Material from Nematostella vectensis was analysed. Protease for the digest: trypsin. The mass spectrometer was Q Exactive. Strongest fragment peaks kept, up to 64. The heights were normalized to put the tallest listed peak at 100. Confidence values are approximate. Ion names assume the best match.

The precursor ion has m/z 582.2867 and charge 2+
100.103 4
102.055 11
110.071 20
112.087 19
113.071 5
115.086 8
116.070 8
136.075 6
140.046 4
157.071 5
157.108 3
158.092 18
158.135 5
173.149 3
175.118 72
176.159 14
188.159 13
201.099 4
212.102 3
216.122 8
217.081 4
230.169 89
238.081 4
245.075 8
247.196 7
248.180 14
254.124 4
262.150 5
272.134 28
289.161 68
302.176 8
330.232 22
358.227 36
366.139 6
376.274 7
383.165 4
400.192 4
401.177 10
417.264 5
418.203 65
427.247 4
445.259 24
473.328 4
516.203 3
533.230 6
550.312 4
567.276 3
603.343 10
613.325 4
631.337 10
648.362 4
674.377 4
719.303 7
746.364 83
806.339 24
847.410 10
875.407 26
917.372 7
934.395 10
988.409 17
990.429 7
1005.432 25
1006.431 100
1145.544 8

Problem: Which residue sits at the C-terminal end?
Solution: R, arginine.

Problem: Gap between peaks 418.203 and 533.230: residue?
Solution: Observed 115.027, residue mass 115.027, matched to aspartate (D).

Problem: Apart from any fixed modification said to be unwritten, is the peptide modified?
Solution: Yes, the peptide carries a TMT 6/10/11-plex tag on the N-terminus.

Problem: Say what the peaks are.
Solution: 175.118 is y1 +R; 289.161 is y2 +N; 418.203 is y3 +E; 533.230 is y4 +D; 719.303 is y5 +W; 806.339 is y6 +S; 358.227 is b1 +(tmt)-Q; 445.259 is b2 +S; 631.337 is b3 +W; 746.364 is b4 +D; 875.407 is b5 +E; 157.108 is y1-18; 158.092 is y1-17; 272.134 is y2-17; 400.192 is y3-18; 401.177 is y3-17; 516.203 is y4-17; 427.247 is b2-18; 613.325 is b3-18; 330.232 is a1; 417.264 is a2; 603.343 is a3; 847.410 is a5; 217.081 is int. DE-28; 245.075 is int. DE; 102.055 is Imm-E; 112.087 is Imm-R-17; 230.169 is intact tag

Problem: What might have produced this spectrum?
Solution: (tmt)-QSWDENR
Confidence: secure, 99%

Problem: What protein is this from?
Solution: GYF domain-containing protein (NEMVEDRAFT_v1g247227, A7SSZ9), residues 147 to 153.

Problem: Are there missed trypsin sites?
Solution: No.

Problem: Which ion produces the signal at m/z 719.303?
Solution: m/z 719.303 corresponds to y5, i.e. the last 5 residues (WDENR), charge 1+.